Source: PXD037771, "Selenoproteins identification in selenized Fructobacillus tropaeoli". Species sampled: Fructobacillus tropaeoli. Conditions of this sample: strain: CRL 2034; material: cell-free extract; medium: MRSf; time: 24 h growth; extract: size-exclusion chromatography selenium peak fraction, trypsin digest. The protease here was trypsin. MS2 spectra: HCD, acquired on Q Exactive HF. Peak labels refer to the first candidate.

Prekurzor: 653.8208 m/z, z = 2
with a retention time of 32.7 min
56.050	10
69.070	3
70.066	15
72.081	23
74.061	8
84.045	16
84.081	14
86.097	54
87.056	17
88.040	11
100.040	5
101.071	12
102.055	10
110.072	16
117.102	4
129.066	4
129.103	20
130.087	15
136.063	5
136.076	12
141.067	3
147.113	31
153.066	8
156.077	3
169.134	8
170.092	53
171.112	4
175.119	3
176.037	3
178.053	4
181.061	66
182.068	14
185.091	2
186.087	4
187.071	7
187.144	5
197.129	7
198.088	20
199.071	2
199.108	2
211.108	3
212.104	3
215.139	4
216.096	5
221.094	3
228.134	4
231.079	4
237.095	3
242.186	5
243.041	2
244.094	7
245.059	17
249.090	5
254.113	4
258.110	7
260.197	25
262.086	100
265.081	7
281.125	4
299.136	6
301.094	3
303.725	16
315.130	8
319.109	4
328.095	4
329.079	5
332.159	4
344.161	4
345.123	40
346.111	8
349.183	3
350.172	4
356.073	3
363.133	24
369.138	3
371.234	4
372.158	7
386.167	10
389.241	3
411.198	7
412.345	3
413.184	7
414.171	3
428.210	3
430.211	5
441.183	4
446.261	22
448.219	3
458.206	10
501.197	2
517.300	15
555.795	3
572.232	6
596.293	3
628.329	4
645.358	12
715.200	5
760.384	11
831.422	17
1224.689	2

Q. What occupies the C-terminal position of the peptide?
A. K, lysine.

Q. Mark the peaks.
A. 74.061 immonium T, 84.045 immonium E-H2O, 84.081 immonium K-NH3, 86.097 immonium L/I, 87.056 a1, 88.040 immonium D, 101.071 immonium Q, 102.055 immonium E, 129.066 int. AG, 129.103 y1-H2O, 130.087 y1-NH3, 147.113 y1, 187.071 int. AD, 187.144 int. TI-CO, 197.129 int. TI-H2O, 198.088 b2-CH4SO, 215.139 int. TI, 216.096 int. DQ-CO, 221.094 int. M[Oxidation]T-CO, 231.079 int. M[Oxidation]T-H2O, 242.186 y2-H2O, 244.094 int. DQ, 245.059 b2-NH3, 249.090 int. M[Oxidation]T, 258.110 int. AGE, 260.197 y2, 262.086 b2, 299.136 b3-CH4SO, 315.130 int. ADQ, 345.123 b3-H2O, 346.111 b3-NH3, 363.133 b3, 371.234 y3-H2O, 386.167 int. ADQA, 389.241 y3, 446.261 y4, 458.206 b4-H2O, 517.300 y5, 628.329 y6-NH3, 645.358 y6, 760.384 y7, 831.422 y8

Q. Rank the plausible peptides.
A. NM[Oxidation]TIADQAGEIK 99%

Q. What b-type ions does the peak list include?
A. b2 and b3.

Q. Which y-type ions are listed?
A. y1, y2, y3, y4, y5, y6, y7 and y8.

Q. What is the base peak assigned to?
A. The peak at m/z 262.086 belongs to b2, i.e. the first 2 residues (NM), charge 1+.